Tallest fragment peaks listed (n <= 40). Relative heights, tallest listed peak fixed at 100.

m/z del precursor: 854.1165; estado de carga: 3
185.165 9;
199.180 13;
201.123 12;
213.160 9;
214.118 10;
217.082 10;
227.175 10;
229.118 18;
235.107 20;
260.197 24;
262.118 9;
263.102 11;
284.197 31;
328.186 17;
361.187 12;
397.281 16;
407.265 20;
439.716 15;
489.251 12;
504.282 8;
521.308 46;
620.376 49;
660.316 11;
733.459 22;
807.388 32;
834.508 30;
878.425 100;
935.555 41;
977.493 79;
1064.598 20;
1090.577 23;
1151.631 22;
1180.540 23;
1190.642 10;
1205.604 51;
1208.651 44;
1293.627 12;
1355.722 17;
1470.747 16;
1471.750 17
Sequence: KVESDTFAVLDFGSETTIVNFLK - very strong, 99%
Modified residues: none; Molecular formula: C117H182N26O38; Theoretical neutral mass: 2559.3108 Da; Precursor error: +6.6 ppm; Measured neutral mass: 2559.328 Da; Residues whose order the peaks leave open: K1-T6, L22-K23
Fragment assignments:
* 185.165 = VL-CO internal
* 201.123 = VE-CO internal
* 213.160 = VL internal
* 214.118 = VN internal
* 217.082 = ES internal
* 229.118 = VE internal
* 235.107 = DF-CO internal
* 260.197 = y2
* 262.118 = NF internal
* 263.102 = DF internal
* 284.197 = AVL internal
* 328.186 = VLD internal
* 361.187 = VNF internal
* 407.265 = y3
* 439.716 = b8^2
* 489.251 = b9^2
* 504.282 = y4-NH3
* 521.308 = y4
* 620.376 = y5
* 660.316 = b6
* 733.459 = y6
* 807.388 = b7
* 834.508 = y7
* 878.425 = b8
* 935.555 = y8
* 977.493 = b9
* 1064.598 = y9
* 1090.577 = b10
* 1151.631 = y10
* 1190.642 = y11-H2O
* 1205.604 = b11
* 1208.651 = y11
* 1355.722 = y12
* 1470.747 = y13
* 1471.750 = y13+i

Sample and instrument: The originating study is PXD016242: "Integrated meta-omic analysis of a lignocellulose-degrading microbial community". Experimental condition: organism: SEM1b microbial consortium (Ruminiclostridium thermocellum, Coprothermobacter proteolyticus, Methanothermobacter thermautotrophicus and others); material: cells from culture; medium: spruce cellulose medium; time: 23 h. Digestion: trypsin. How were the spectra acquired? On Q Exactive, using HCD.